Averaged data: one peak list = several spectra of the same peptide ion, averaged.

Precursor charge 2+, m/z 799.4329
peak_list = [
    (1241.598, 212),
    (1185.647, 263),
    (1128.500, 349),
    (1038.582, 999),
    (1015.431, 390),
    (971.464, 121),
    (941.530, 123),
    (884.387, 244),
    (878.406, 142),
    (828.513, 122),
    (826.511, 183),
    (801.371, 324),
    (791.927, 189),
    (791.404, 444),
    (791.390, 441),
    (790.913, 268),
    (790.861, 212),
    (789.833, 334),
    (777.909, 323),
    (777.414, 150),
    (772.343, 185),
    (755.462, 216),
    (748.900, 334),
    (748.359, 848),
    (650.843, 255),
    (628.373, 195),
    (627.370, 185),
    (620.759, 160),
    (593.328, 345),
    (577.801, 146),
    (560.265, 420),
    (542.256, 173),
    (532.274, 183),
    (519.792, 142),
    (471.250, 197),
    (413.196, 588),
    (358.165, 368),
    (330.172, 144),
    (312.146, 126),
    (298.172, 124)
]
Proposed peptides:
  TPVDFPDAKPEILR: 0.99
Modified residues: none
Explained intensity: 51%
Backbone bonds with an ion: 8 of 13
Identified fragments: {"627.370": "y5", "755.462": "y6", "826.511": "y7", "941.530": "y8", "1038.582": "y9", "519.792": "y9++", "1185.647": "y10", "593.328": "y10++", "650.843": "y11++", "748.900": "y13++", "298.172": "b3", "413.196": "b4", "560.265": "b5", "772.343": "b7", "971.464": "b9", "542.256": "b5-H2O", "532.274": "a5", "790.913": "prec-NH3++", "312.146": "PVD internal", "791.404": "prec-NH3++ iso1"}

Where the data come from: The sample originates from Zea mays. The fragments were produced by CID.